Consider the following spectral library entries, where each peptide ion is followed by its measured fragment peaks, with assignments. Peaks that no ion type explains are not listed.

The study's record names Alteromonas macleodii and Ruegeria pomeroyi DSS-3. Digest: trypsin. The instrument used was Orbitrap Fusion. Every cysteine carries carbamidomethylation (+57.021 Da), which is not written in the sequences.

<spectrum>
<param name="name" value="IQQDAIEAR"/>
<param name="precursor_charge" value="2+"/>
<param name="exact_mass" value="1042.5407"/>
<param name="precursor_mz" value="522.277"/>
<peak_mz>802.40 559.32 246.16 674.35 242.15 456.73 375.20 913.44 785.38 225.12 175.12 488.28 784.39 930.46 315.13 158.09 392.70 229.13 244.09 214.15 257.12 358.17 539.25 357.19 428.21 657.32 300.15 370.21 157.13 912.45 314.17 429.20 471.26 185.13 372.15 187.07 538.26 353.18 159.08 656.34 342.21</peak_mz>
<intensity>100 50 46 45 33 30 29 23 22 20 20 19 12 9 7 6 6 5 4 4 4 3 3 2 2 2 2 2 2 2 2 2 1 1 1 1 1 1 1 1 1</intensity>
<ion>"y7" "y5" "y2" "y6" "b2" "y8-H2O 2+" "y3" "y8-NH3" "y7-NH3" "b2-NH3" "y1" "y4" "y7-H2O" "y8" "int. QDA" "y1-NH3" "y7-H2O 2+" "y2-NH3" "int. QD" "a2" "int. QQ" "y3-NH3" "b5-NH3" "y3-H2O" "int. QDAI" "y6-NH3" "int. DAI" "b3" "int. AI-CO" "y8-H2O" "int. AIE" "int. DAIE" "y4-NH3" "int. AI" "int. QQD" "int. DA" "b5-H2O" "b3-NH3" "int. DA-CO" "y6-H2O" "a3"</ion>
</spectrum>
ID confidence: near certain

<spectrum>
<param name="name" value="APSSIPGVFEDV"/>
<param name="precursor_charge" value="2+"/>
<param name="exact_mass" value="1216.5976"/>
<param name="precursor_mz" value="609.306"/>
<peak_mz>233.11 645.29 325.15 254.15 428.25 762.37 438.23 392.14 254.11 343.16 530.26 456.24 401.22 709.39 169.10 691.38 215.10 256.13 385.21 272.12 681.39 238.12 509.22 491.21 344.14 856.45 838.45 362.15 744.35 304.16 374.13 592.31 315.17</peak_mz>
<intensity>100 82 81 80 69 59 58 50 40 37 36 35 29 29 26 25 20 17 15 15 13 12 10 9 9 6 6 6 6 5 5 5 4</intensity>
<ion>"y2" "int. PGVFED" "b4-H2O" "int. PGV" "a5" "y7" "b5-H2O" "int. FED" "int. PSS-H2O" "b4" "int. PGVFE" "b5" "int. PGVF" "b8" "b2" "b8-H2O" "y2-H2O" "b3" "int. PSSI" "int. PSS" "a8" "b3-H2O" "y4" "y4-H2O" "y3-H2O" "b9" "b9-H2O" "y3" "y7-H2O" "int. GVF" "int. FED-H2O" "b7-H2O" "a4"</ion>
</spectrum>
ID confidence: near certain

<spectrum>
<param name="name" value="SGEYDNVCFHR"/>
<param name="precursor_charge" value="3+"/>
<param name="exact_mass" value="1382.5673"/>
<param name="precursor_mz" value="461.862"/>
<peak_mz>619.28 459.25 175.12 312.18 947.41 832.39 718.34 274.10 393.14 474.21 602.25 295.15 416.70 555.74 359.68 310.14 930.39 1110.48 465.70 256.09 329.15 445.16 815.36 547.23 301.63 534.18</peak_mz>
<intensity>100 48 37 31 29 27 22 17 12 9 9 8 8 8 7 7 6 6 6 5 5 5 4 4 3 3</intensity>
<ion>"y4" "y3" "y1" "y2" "y7" "y6" "y5" "b3" "int. YDN" "y7 2+" "y4-NH3" "y2-NH3" "y6 2+" "y8 2+" "y5 2+" "y4 2+" "y7-NH3" "y8" "y7-NH3 2+" "b3-H2O" "int. DNV" "int. CFH" "y6-NH3" "y8-NH3 2+" "y4-NH3 2+" "b5-H2O"</ion>
</spectrum>
ID confidence: near certain

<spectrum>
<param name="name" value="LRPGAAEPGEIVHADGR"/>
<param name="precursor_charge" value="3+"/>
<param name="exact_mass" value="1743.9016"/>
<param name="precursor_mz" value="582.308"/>
<peak_mz>555.26 232.14 978.50 695.38 654.33 278.13 418.20 284.12 253.17 215.14 667.39 566.34 1091.58 849.46 767.42 525.77 270.19 1050.53 175.12 1190.65 1162.65 327.67 155.08 347.17 953.48 950.50 1063.59 489.75 481.24 187.07 538.35 426.20 209.10 324.13 237.13 397.21 495.30 226.12 243.13 297.16 757.39 384.21 215.11 348.20 225.12 538.24 158.09 896.45 159.07 201.09 738.36 181.11 546.29 423.20 633.34</peak_mz>
<intensity>100 94 84 81 62 59 51 37 36 34 27 24 23 21 20 20 20 19 17 17 17 16 16 14 14 14 13 12 12 12 11 10 9 9 9 8 8 8 6 6 6 6 6 5 5 5 5 5 4 4 4 4 3 3 3</intensity>
<ion>"y5" "y2" "b10" "b7" "y6" "y5 2+" "y4" "int. EPG" "b2-NH3" "int. EI-CO" "a7" "b6" "b11" "b9" "y7" "y10 2+" "b2" "y10" "y1" "b12" "a12" "y6 2+" "int. PG" "y3" "y9" "a10" "a11" "b10 2+" "b10-NH3 2+" "int. GE" "a6" "int. PGAAE" "int. HA" "int. HAD" "int. VH" "int. PGEI" "b5" "int. PGA" "int. EI" "int. PGAA" "b15 2+" "y7 2+" "y2-NH3" "b7 2+" "int. EI-H2O" "y5-NH3" "y1-NH3" "y8" "int. GE-CO" "int. AE" "y15 2+" "int. HA-CO" "b11 2+" "int. VHAD" "int. PGEIVH"</ion>
</spectrum>
ID confidence: near certain